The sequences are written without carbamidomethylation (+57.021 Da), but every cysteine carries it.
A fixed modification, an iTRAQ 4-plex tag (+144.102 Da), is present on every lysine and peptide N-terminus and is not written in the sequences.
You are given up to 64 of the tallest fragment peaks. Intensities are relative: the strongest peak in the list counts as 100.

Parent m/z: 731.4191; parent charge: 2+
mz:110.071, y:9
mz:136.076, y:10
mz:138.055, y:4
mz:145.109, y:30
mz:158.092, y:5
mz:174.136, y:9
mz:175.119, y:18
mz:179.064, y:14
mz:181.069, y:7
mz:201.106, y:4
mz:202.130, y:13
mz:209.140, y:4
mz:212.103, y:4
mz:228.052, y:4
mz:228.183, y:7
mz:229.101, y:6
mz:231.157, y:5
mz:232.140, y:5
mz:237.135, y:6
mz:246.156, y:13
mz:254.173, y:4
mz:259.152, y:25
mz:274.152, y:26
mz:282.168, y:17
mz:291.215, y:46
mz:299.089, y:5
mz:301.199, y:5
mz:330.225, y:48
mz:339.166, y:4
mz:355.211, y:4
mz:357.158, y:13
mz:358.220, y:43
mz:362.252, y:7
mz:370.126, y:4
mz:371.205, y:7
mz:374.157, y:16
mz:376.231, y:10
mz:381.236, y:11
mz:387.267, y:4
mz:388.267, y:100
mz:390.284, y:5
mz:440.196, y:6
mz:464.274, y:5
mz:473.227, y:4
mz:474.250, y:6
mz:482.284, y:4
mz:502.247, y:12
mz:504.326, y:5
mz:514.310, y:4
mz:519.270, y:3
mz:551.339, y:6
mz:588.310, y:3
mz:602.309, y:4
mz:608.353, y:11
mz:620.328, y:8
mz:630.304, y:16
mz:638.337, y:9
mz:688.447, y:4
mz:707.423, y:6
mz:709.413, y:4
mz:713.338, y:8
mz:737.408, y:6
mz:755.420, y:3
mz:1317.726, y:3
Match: HVTSSVVGYPK
Est. probability: 0.99
Runners-up: none close
Mods: only the fixed ones | Formula: C61[13C]6H108N16[15N]2O18 | Intensity explained: 38% | Backbone bonds with an ion: 8 of 10
Peak assignments: 110.071 Imm-H, 136.076 Imm-Y, 145.109 cleaved tag, 254.173 a1, 282.168 b1, 291.215 y1, 381.236 b2, 388.267 y2, 464.274 b3-H2O, 482.284 b3, 551.339 y3, 608.353 y4, 638.337 b5-H2O, 707.423 y5, 737.408 b6-H2O, 755.420 b6

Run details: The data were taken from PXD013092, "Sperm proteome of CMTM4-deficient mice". Derived from Mus musculus. Recorded for this sample: material: sperm; itraq mix: Cmtm4 knockout and wild type. Proteins were subjected to digestion with trypsin. Measurements were performed with Q Exactive as the instrument.